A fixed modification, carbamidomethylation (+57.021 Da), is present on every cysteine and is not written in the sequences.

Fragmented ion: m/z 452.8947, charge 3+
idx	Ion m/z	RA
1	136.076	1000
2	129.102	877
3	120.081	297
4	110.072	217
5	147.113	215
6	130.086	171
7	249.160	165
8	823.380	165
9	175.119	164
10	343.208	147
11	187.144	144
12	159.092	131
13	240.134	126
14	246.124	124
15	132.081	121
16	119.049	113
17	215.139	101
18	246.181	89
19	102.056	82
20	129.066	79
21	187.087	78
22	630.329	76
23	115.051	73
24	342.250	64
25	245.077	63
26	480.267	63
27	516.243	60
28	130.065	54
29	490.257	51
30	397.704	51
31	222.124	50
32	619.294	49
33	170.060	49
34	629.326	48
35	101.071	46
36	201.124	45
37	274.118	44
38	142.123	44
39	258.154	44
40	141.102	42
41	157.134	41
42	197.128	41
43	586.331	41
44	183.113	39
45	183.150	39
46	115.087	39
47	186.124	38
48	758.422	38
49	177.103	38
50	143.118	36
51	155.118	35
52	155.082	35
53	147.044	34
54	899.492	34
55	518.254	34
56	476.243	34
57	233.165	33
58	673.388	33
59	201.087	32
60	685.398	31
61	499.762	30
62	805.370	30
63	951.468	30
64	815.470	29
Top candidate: YLEKGFEDEVK (confidence 0.99)
Mods: none | Precursor error: +1.0 ppm | Measured neutral mass: 1355.662 Da | Residues the ladder does not order: Y1-E3, G5-F6, D8-E9
Matched peaks: 136.076 imm Y; 129.102 y1-H2O; 120.081 imm F; 147.113 y1; 130.086 y1-NH3; 249.160 a2; 823.380 y7; 246.181 y2; 102.056 imm E; 490.257 y4; 619.294 y5; 476.243 y8++; 805.370 y7-H2O; 951.468 y8

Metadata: Species of origin: Homo sapiens. The sample: material: primary fibroblasts; treatment: untreated control; extract: cytoplasmic fraction; method: LC-MS/MS data-dependent, Q Exactive, label-free. Peptides were generated by digestion with trypsin. How were the ions fragmented? By HCD.